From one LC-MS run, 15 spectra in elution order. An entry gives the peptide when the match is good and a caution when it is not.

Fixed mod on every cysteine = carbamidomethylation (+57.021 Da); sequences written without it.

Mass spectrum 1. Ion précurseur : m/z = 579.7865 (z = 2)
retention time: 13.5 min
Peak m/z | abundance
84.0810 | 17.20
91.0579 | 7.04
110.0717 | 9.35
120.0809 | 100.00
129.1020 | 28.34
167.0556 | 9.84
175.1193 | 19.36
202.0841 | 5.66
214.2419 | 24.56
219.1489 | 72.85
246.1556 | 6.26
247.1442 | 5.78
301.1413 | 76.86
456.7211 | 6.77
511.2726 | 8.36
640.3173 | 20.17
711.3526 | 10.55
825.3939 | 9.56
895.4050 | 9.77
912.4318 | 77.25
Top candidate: FVSNAEQHAR
Match probability: 99%
Calculated mass: 1157.5578 Da | Precursor error: +0.6 ppm | Bond coverage: 7 of 9 | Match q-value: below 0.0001 | Protein match: Uncharacterized protein (DPMN_026087, A0A9D4LSK1) | Protein positions: 10-19
Labelled peaks:
175.1193	y1+
246.1556	y2+
511.2726	y4+
640.3173	y5+
711.3526	y6+
825.3939	y7+
912.4318	y8+
456.7211	y8++
247.1442	b2+
895.4050	b8-H2O+
219.1489	a2+
202.0841	int. SN
110.0717	immonium H
120.0809	immonium F

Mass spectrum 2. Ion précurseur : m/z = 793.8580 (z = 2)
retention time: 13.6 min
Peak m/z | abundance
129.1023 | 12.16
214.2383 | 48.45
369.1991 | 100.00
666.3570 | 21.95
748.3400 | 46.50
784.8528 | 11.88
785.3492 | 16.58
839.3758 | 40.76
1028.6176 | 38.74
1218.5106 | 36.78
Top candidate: GNSFARDPSGNDHGR
Match probability: 60%
Labelled peaks:
369.1991	y3+
839.3758	y8+
748.3400	b7+
1218.5106	b12+
784.8528	parent-H2O++
785.3492	parent-NH3++

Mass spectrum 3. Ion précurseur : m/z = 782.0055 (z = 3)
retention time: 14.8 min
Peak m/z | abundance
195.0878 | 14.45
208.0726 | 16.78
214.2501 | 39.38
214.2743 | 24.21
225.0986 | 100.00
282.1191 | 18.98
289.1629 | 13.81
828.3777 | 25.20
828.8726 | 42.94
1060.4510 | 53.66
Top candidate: SHGYEDTRPGDMHGEEKENR
Match probability: 60%
Labelled peaks:
289.1629	y2+
828.3777	y14++
1060.4510	y18++
225.0986	b2+
282.1191	b3+
195.0878	int. HG
828.8726	y14++ iso1

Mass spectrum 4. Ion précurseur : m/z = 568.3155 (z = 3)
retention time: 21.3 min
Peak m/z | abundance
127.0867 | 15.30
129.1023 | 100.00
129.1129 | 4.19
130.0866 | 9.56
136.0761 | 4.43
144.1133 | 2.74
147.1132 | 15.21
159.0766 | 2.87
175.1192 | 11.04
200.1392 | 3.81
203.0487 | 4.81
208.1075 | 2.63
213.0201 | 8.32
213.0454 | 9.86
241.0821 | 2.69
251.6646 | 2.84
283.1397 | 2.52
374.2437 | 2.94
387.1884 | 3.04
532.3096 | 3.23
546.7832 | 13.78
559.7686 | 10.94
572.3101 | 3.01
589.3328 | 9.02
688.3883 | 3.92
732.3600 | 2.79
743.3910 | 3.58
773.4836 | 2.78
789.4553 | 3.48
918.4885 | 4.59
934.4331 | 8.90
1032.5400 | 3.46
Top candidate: AKETLKNETVSQNLK
Match probability: 99%
Calculated mass: 1701.9261 Da | Precursor error: -0.8 ppm | Bond coverage: 8 of 14 | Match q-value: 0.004
Labelled peaks:
147.1132	y1+
374.2437	y3+
589.3328	y5+
688.3883	y6+
789.4553	y7+
918.4885	y8+
1032.5400	y9+
200.1392	b2+
129.1023	y1-H2O+
130.0866	y1-NH3+
572.3101	y5-NH3+
743.3910	y13-H2O++

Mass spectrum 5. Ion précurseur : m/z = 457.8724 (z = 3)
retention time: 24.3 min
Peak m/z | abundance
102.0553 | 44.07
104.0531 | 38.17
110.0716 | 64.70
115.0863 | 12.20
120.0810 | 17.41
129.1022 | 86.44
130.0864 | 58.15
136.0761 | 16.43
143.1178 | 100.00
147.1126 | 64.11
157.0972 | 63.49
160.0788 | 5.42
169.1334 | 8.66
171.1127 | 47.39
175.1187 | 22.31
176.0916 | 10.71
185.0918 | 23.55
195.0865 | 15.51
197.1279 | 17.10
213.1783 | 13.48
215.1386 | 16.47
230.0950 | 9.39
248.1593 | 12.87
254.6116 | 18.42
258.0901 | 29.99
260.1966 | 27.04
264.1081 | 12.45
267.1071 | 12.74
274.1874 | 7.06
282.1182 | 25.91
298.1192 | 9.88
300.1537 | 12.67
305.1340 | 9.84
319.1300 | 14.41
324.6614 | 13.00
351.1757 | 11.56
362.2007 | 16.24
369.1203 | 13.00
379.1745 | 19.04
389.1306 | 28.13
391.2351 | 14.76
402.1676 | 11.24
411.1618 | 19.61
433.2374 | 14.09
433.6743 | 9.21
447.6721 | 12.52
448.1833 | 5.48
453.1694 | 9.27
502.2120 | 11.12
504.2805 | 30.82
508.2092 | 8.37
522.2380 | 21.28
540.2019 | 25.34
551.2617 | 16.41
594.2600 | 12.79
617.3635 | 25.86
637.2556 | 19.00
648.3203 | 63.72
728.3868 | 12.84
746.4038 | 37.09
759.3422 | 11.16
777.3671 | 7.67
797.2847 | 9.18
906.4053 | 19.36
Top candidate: SPSGHEEPCMLK
Match probability: 99%
Calculated mass: 1370.5959 Da | Precursor error: -0.4 ppm | Bond coverage: 9 of 11 | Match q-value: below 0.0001 | Protein match: Uncharacterized protein (DPMN_118122, A0A9D4JN80) | Protein positions: 3182-3193
Labelled peaks:
147.1126	y1+
260.1966	y2+
391.2351	y3+
551.2617	y4+
648.3203	y5+
324.6614	y5++
777.3671	y6+
906.4053	y7+
522.2380	y8++
594.2600	y10++
185.0918	b2+
129.1022	y1-H2O+
130.0864	y1-NH3+
759.3422	y6-H2O+
402.1676	b8-H2O++
157.0972	a2+
264.1081	int. SGH-H2O
282.1182	int. SGH
379.1745	int. PSGH
389.1306	int. PCM
411.1618	int. SGHE
453.1694	int. GHEE
502.2120	int. PCML
637.2556	int. PSGHEE
102.0553	immonium E
104.0531	immonium M
110.0716	immonium H
Looks chimeric with: AVELAANTK, charge 2, m/z 458.76; its peaks: b2+ 171.1127, y2+ 248.1593, b3+ 300.1537, y3+ 362.2007, y4+ 433.2374, y5+ 504.2805, y6+ 617.3635, y7+ 746.4038

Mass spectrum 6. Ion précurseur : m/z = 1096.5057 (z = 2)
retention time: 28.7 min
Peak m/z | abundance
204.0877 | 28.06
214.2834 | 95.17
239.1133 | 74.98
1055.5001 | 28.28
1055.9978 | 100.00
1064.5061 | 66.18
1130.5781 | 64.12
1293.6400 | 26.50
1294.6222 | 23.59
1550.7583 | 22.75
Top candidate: HTQQM(ox)EQYNEELENVRK
Match probability: 90%
Calculated mass: 2190.9964 Da | Precursor error: +0.2 ppm | Bond coverage: 4 of 16 | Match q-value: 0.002
Labelled peaks:
1130.5781	y9+
1293.6400	y10+
1550.7583	y12+
239.1133	b2+
1064.5061	parent-CH4SO++

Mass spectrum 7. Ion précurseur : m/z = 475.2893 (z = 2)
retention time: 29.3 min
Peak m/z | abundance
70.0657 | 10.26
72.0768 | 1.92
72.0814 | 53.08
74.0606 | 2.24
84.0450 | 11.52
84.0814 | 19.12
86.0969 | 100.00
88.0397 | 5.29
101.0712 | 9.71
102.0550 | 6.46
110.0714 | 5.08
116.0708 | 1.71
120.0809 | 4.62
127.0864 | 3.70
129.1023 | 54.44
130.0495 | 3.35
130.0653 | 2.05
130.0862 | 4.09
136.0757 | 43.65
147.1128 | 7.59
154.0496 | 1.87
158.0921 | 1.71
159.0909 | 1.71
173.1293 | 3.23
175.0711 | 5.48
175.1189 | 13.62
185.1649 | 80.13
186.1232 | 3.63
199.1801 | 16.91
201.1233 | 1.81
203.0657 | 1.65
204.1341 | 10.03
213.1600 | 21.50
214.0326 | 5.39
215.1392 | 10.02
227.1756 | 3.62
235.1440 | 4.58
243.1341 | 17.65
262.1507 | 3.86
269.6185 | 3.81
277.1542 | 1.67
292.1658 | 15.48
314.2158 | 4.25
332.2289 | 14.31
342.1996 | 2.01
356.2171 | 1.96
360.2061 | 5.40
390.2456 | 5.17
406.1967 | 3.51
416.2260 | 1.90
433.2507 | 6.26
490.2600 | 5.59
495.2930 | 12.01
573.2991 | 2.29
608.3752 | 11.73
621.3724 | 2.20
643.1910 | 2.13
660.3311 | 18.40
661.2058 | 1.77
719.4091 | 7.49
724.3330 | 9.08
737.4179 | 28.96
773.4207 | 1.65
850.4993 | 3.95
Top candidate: VIELYKGK
Match probability: 99%
Calculated mass: 948.5644 Da | Precursor error: -0.4 ppm | Bond coverage: 7 of 7 | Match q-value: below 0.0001 | Protein match: Myosin motor domain-containing protein (DPMN_026642, A0A9D4RDQ0) | Protein positions: 23-30
Labelled peaks:
147.1128	y1+
204.1341	y2+
332.2289	y3+
495.2930	y4+
608.3752	y5+
737.4179	y6+
850.4993	y7+
213.1600	b2+
342.1996	b3+
129.1023	y1-H2O+
130.0862	y1-NH3+
186.1232	y2-H2O+
314.2158	y3-H2O+
719.4091	y6-H2O+
360.2061	y6-H2O++
185.1649	a2+
215.1392	int. IE-CO
243.1341	int. IE
277.1542	int. LY
292.1658	int. YK
356.2171	int. IEL
406.1967	int. ELY
72.0814	immonium V
84.0450	immonium E-H2O
84.0814	immonium K-NH3
86.0969	immonium L/I
102.0550	immonium E
136.0757	immonium Y

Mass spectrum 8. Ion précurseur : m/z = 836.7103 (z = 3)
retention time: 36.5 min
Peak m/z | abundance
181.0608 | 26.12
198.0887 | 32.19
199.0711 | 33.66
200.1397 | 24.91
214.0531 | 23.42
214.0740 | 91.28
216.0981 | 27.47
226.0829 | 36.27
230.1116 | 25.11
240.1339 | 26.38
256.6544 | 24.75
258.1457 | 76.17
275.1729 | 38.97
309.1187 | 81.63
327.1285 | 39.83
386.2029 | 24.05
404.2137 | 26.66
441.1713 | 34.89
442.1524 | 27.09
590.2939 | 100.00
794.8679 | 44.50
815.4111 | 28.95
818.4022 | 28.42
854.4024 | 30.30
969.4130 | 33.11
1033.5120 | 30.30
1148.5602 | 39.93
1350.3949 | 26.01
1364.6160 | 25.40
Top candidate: ESQNLDDTQNSQDSKEVWEQK
Match probability: 90%
Calculated mass: 2507.1048 Da | Precursor error: +1.7 ppm | Bond coverage: 5 of 20 | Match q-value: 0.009 | Protein match: H/ACA ribonucleoprotein complex subunit 2 (DPMN_166619, A0A9D4F2F7) | Protein positions: 10-30
Labelled peaks:
275.1729	y2+
404.2137	y3+
590.2939	y4+
818.4022	y6+
1148.5602	y9+
258.1457	y2-NH3+
386.2029	y3-H2O+
794.8679	y13-NH3++
199.0711	b2-H2O+
327.1285	b3-H2O+
441.1713	b4-H2O+
442.1524	b4-NH3+
198.0887	int. SQ-H2O
216.0981	int. SQ
230.1116	int. TQ

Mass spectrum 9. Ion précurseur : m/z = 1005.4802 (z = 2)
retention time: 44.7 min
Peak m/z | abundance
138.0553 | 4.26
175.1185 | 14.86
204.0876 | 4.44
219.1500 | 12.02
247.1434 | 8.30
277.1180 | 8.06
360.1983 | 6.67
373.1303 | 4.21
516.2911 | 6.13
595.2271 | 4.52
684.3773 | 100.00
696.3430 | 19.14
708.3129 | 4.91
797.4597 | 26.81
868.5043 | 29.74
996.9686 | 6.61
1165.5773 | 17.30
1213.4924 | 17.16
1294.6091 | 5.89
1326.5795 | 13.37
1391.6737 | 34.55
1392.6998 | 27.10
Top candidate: VFEENPECHALPAGVGQR
Match probability: 99%
Calculated mass: 2008.9425 Da | Precursor error: +1.7 ppm | Bond coverage: 9 of 17 | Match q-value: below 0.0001
Labelled peaks:
175.1185	y1+
360.1983	y3+
516.2911	y5+
684.3773	y7+
797.4597	y8+
868.5043	y9+
1165.5773	y11+
1391.6737	y13+
696.3430	y13++
247.1434	b2+
1213.4924	b10+
1326.5795	b11+
219.1500	a2+
996.9686	parent-NH3++
277.1180	int. FE
595.2271	int. PECHA
708.3129	int. PECHAL

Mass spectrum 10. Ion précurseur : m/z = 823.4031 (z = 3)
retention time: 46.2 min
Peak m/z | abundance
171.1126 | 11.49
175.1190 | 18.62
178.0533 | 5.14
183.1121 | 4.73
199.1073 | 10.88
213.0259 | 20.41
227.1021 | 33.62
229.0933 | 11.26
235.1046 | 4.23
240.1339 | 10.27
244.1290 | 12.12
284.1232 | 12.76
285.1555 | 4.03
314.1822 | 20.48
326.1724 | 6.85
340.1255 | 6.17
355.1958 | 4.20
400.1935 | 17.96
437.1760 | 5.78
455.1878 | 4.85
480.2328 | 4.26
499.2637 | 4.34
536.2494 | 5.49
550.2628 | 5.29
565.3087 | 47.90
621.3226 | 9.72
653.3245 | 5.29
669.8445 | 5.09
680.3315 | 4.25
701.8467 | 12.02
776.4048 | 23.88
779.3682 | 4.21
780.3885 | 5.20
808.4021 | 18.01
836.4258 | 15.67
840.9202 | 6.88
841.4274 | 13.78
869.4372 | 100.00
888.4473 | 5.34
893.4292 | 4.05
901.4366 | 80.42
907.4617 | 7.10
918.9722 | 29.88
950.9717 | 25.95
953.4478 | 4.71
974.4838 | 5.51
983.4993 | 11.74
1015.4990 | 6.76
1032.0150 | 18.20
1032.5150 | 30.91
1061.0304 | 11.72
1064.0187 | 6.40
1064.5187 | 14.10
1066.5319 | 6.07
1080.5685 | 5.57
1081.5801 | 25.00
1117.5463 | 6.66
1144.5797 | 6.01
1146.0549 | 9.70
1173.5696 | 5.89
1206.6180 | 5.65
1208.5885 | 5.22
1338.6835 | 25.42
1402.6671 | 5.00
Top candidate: LGGGGPEVGEGRPPPGM(ox)AGVDIYNR
Match probability: 99%
Calculated mass: 2467.1914 Da | Precursor error: -1.6 ppm | Bond coverage: 14 of 24 | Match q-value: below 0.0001 | Protein match: Piwi (DPMN_150059, A0A9D4J1P3) | Protein positions: 110-134
Labelled peaks:
175.1190	y1+
565.3087	y4+
680.3315	y5+
836.4258	y7+
907.4617	y8+
653.3245	y12++
1402.6671	y13+
701.8467	y13++
808.4021	y15++
901.4366	y17++
950.9717	y18++
1015.4990	y19++
1064.0187	y20++
171.1126	b2+
285.1555	b4+
1066.5319	b12+
1144.5797	y11-CH4SO+
1338.6835	y13-CH4SO+
669.8445	y13-CH4SO++
776.4048	y15-CH4SO++
869.4372	y17-CH4SO++
918.9722	y18-CH4SO++
983.4993	y19-CH4SO++
1032.0150	y20-CH4SO++
550.2628	b7-H2O+
229.0933	int. GGGG
284.1232	int. GPE
326.1724	int. PEV
400.1935	int. GEGR
1032.5150	y20-CH4SO++ iso1
1064.5187	y20++ iso1

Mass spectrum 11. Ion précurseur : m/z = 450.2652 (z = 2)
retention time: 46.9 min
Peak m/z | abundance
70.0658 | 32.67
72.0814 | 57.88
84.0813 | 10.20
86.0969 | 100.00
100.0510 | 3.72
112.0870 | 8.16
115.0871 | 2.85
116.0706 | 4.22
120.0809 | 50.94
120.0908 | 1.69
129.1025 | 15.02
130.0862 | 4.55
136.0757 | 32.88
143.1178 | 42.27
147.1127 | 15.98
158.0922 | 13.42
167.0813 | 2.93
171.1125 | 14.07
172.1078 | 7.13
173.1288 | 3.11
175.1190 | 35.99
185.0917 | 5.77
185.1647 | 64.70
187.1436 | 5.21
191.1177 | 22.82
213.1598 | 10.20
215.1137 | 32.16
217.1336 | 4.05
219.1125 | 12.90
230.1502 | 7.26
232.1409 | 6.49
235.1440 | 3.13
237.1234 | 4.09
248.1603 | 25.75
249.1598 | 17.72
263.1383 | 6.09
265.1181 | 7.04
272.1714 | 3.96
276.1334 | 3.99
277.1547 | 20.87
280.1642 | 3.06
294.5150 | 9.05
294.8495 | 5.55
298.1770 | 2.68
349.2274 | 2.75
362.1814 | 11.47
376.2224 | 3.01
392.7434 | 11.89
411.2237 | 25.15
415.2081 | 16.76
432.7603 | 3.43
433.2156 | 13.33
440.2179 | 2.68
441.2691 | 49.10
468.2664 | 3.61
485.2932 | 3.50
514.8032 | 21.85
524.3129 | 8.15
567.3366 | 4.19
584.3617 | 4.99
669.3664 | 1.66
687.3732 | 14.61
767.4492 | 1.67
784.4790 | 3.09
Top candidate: LVYLYTK
Match probability: 99%
Calculated mass: 898.5164 Da | Precursor error: -0.6 ppm | Bond coverage: 5 of 6 | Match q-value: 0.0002 | Protein match: Large ribosomal subunit protein eL34 (DPMN_035855, A0A9D4MCL9) | Protein positions: 30-36
Labelled peaks:
147.1127	y1+
248.1603	y2+
411.2237	y3+
524.3129	y4+
687.3732	y5+
213.1598	b2+
376.2224	b3+
129.1025	y1-H2O+
130.0862	y1-NH3+
230.1502	y2-H2O+
669.3664	y5-H2O+
185.1647	a2+
440.2179	int. YLY
72.0814	immonium V
84.0813	immonium K-NH3
86.0969	immonium L/I
136.0757	immonium Y

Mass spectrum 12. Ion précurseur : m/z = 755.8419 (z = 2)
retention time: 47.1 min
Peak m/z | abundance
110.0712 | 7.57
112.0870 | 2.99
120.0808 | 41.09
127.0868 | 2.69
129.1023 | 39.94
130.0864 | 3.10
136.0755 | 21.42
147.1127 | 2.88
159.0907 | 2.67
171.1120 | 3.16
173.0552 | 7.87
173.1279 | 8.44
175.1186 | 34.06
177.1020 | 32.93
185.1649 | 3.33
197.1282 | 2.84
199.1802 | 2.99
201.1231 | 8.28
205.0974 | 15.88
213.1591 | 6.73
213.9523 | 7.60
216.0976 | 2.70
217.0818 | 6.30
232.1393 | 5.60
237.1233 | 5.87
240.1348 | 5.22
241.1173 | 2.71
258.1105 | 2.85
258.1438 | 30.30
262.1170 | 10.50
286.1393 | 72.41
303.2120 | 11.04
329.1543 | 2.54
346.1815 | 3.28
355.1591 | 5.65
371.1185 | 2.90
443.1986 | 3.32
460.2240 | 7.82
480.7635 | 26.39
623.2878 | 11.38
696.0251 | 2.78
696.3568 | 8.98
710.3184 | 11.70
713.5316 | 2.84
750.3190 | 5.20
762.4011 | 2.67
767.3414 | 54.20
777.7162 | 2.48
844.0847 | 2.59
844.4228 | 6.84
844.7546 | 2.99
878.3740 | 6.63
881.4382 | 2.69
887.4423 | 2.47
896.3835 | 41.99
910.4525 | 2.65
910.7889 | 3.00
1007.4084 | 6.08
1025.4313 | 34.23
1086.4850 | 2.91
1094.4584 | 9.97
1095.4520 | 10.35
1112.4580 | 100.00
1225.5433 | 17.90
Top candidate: DGLLSEEGSYNNGR
Match probability: 99%
Calculated mass: 1509.6696 Da | Precursor error: -0.2 ppm | Bond coverage: 12 of 13 | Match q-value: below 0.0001 | Protein match: Ferric-chelate reductase 1 (DPMN_083822, A0A9D3Y9H5) | Protein positions: 297-310
Labelled peaks:
175.1186	y1+
232.1393	y2+
346.1815	y3+
460.2240	y4+
623.2878	y5+
710.3184	y6+
767.3414	y7+
896.3835	y8+
1025.4313	y9+
1112.4580	y10+
1225.5433	y11+
173.0552	b2+
286.1393	b3+
329.1543	y3-NH3+
443.1986	y4-NH3+
750.3190	y7-NH3+
878.3740	y8-H2O+
1007.4084	y9-H2O+
258.1438	a3+
171.1120	int. GL
173.1279	int. LS-CO
201.1231	int. LS
217.0818	int. SE
112.0870	immonium R-NH3
136.0755	immonium Y

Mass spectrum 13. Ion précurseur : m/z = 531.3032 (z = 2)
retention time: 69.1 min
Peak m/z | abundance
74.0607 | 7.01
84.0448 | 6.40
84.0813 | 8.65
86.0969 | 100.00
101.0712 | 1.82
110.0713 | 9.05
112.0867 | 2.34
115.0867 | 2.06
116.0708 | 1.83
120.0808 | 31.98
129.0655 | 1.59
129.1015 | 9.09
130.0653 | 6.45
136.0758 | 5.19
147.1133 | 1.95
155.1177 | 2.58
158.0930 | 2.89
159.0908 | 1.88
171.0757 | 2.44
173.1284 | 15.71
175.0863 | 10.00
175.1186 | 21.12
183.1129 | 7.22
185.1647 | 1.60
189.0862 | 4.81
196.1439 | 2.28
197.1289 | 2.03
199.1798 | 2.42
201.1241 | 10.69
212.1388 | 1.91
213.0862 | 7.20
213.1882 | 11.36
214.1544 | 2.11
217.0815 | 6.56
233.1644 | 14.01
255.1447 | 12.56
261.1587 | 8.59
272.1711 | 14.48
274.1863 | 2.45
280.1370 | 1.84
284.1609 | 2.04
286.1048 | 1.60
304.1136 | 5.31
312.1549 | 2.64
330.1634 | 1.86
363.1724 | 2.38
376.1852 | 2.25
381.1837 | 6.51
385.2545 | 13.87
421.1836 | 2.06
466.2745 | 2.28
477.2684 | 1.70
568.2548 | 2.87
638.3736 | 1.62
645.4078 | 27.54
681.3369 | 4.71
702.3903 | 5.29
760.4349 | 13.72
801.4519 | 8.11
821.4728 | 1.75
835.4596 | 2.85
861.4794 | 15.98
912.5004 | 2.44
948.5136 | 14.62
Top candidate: LSTDLFLPR
Match probability: 99%
Calculated mass: 1060.5917 Da | Precursor error: +0.1 ppm | Bond coverage: 7 of 8 | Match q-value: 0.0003 | Protein match: Sema domain-containing protein (DPMN_017319, A0A9D4S779) | Protein positions: 1266-1274
Labelled peaks:
175.1186	y1+
272.1711	y2+
385.2545	y3+
645.4078	y5+
760.4349	y6+
861.4794	y7+
948.5136	y8+
201.1241	b2+
158.0930	y1-NH3+
255.1447	y2-NH3+
183.1129	b2-H2O+
284.1609	b3-H2O+
173.1284	a2+
171.0757	int. ST-H2O
189.0862	int. ST
217.0815	int. TD
233.1644	int. LF-CO
261.1587	int. LF
286.1048	int. STD-H2O
304.1136	int. STD
312.1549	int. TDL-H2O
330.1634	int. TDL
376.1852	int. DLF
74.0607	immonium T
86.0969	immonium L/I
112.0867	immonium R-NH3
120.0808	immonium F

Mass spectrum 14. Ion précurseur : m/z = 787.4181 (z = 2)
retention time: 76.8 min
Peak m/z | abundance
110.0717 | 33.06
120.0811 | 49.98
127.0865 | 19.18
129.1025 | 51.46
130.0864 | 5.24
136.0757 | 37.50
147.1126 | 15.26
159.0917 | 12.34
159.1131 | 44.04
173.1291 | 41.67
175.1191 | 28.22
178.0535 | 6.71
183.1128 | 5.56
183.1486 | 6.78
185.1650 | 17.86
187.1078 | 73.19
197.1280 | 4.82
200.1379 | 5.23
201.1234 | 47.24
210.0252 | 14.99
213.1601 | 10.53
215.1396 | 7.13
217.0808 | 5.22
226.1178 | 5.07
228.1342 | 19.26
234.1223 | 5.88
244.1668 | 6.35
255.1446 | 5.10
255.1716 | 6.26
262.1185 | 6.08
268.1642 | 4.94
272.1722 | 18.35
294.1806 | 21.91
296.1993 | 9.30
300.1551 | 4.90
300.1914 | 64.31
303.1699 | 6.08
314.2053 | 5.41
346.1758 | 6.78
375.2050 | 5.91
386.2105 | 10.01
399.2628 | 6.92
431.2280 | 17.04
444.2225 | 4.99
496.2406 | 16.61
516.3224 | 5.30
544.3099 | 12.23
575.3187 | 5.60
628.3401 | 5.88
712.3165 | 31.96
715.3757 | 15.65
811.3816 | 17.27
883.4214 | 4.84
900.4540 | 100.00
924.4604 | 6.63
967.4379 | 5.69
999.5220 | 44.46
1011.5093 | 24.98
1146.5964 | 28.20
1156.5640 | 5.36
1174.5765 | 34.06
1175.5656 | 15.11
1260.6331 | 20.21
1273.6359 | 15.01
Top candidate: SLLNFVGQSLENPR
Match probability: 99%
Calculated mass: 1572.8260 Da | Precursor error: -2.8 ppm | Bond coverage: 10 of 13 | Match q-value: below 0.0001 | Protein match: non-specific serine/threonine protein kinase (DPMN_083451, A0A9D3Y9C8) | Protein positions: 765-778
Labelled peaks:
175.1191	y1+
272.1722	y2+
386.2105	y3+
628.3401	y5+
715.3757	y6+
900.4540	y8+
999.5220	y9+
1146.5964	y10+
1260.6331	y11+
201.1234	b2+
314.2053	b3+
575.3187	b5+
255.1446	y2-NH3+
883.4214	y8-NH3+
183.1128	b2-H2O+
296.1993	b3-H2O+
173.1291	a2+
375.2050	int. LNF
120.0811	immonium F

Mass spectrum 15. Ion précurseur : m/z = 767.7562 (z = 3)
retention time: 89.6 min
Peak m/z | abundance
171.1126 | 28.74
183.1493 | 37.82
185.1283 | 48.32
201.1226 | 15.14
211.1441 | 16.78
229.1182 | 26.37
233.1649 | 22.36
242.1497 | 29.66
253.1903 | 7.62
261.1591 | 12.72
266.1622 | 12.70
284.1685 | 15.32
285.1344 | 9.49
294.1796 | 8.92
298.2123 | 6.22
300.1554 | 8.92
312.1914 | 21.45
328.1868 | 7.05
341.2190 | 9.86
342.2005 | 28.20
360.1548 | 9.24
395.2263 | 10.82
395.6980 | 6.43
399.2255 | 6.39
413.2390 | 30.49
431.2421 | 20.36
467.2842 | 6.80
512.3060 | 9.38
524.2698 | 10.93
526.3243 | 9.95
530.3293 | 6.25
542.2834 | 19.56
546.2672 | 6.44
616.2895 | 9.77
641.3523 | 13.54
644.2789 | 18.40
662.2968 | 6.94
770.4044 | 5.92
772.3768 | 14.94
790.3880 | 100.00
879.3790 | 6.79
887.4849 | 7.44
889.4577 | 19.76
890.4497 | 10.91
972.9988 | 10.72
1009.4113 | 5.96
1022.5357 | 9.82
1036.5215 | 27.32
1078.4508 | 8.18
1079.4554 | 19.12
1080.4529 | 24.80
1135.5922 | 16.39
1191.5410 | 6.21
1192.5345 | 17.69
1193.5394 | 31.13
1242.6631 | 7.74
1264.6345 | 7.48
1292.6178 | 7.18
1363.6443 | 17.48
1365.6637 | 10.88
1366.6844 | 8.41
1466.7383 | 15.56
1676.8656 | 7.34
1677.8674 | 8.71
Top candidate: ALLDLVPITTEVFVPFDFHK
Match probability: 99%
Calculated mass: 2300.2457 Da | Precursor error: +0.5 ppm | Bond coverage: 14 of 19 | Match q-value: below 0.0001 | Protein match: K Homology domain-containing protein (DPMN_129122, A0A9D4H8G3) | Protein positions: 876-895
Labelled peaks:
284.1685	y2+
431.2421	y3+
546.2672	y4+
790.3880	y6+
395.6980	y6++
889.4577	y7+
1036.5215	y8+
1135.5922	y9+
1264.6345	y10+
1466.7383	y12+
1676.8656	y14+
185.1283	b2+
298.2123	b3+
413.2390	b4+
526.3243	b5+
266.1622	y2-H2O+
772.3768	y6-H2O+
395.2263	b4-H2O+
294.1796	int. PIT-H2O
312.1914	int. PIT
328.1868	int. DLV
342.2005	int. LLD
360.1548	int. PFD
542.2834	int. PITTE
641.3523	int. PITTEV
644.2789	int. PFDFH
1677.8674	y14+ iso1

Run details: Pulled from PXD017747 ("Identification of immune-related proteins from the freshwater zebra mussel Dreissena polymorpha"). Sample organism: Dreissena polymorpha. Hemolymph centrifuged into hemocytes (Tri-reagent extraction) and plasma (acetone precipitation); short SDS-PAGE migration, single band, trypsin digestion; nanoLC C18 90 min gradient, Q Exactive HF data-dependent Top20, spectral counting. Cleavage enzyme: trypsin. The mass spectrometer used for acquisition was Q Exactive HF.